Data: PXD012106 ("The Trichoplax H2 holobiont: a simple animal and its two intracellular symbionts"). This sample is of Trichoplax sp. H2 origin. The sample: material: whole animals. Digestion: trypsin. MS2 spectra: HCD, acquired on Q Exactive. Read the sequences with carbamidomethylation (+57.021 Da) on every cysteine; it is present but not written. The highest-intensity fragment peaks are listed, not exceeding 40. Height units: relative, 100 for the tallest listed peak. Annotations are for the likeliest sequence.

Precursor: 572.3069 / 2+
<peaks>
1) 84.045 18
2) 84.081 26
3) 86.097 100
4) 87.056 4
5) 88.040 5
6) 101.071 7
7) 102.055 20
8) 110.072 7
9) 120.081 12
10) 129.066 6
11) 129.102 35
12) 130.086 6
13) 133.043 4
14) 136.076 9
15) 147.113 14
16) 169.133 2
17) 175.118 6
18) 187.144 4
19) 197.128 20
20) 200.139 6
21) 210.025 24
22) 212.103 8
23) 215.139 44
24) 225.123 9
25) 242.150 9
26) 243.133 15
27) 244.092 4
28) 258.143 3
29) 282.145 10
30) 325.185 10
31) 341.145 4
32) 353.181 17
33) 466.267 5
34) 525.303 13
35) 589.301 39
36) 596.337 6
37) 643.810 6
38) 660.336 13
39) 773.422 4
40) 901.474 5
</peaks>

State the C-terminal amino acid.
K, lysine.

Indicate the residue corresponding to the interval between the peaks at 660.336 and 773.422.
Subtraction gives 113.086, which matches the residue mass of leucine or isoleucine (L/I) (113.084).

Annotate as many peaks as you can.
147.11: y(1)
589.30: y(5)
660.34: y(6)
773.42: y(7)
901.47: y(9)
243.13: b(2)
129.10: y(1)-H2O
130.09: y(1)-NH3
525.30: y(5)-CH4SO
596.34: y(6)-CH4SO
225.12: b(2)-H2O
282.15: b(3)-H2O
353.18: b(4)-H2O
466.27: b(5)-H2O
102.06: a(1)
215.14: a(2)
101.07: internal-GA-CO
129.07: internal-GA
242.15: internal-IGA
84.05: imm E-H2O
84.08: imm K-NH3
86.10: imm L/I

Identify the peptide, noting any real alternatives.
1. EIGALAPPTM[Oxidation]K [0.99]

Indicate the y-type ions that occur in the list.
y1, y5, y6, y7 and y9.